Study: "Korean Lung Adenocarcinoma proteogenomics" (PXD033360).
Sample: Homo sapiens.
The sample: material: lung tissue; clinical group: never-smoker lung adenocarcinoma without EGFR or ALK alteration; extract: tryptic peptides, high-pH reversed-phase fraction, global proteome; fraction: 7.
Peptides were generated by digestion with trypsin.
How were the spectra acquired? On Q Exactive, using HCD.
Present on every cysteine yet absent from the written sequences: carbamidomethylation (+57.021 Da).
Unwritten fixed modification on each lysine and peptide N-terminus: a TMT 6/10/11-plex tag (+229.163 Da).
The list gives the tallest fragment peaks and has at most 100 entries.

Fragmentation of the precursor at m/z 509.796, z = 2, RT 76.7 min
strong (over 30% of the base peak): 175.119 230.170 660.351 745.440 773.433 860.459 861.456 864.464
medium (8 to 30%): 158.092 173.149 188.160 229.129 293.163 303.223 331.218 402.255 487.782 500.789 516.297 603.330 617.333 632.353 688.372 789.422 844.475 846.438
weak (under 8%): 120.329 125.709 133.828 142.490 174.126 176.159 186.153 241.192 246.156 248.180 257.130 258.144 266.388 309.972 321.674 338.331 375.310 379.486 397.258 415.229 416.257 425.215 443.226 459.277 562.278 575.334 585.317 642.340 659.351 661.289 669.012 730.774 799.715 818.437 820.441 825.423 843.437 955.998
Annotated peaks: 175.119 y1 +R | 246.156 y2 +A | 416.257 y4 +GL | 617.333 y7 +GGS | 688.372 y8 +A | 331.218 b1 +T | 402.255 b2 +A | 459.277 b3 +G | 516.297 b4 +G | 603.330 b5 +S | 660.351 b6 +G | 773.433 b7 +L | 844.475 b8 +A | 158.092 y1-17 | 229.129 y2-17 | 585.317 b5-18 | 642.340 b6-18 | 303.223 a1 | 575.334 a5 | 632.353 a6 | 745.440 a7 | 500.789 p-18(2+) | 258.144 int. SGL | 230.170 cleaved tag
Candidate: TAGGSGLAR
Confidence: almost certain
Elemental formula: C39[13C]4H76N13[15N]O14 | Theoretical neutral mass: 1017.5770 Da | Cleavages seen: 8 of 8 | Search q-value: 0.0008 | Species: Homo sapiens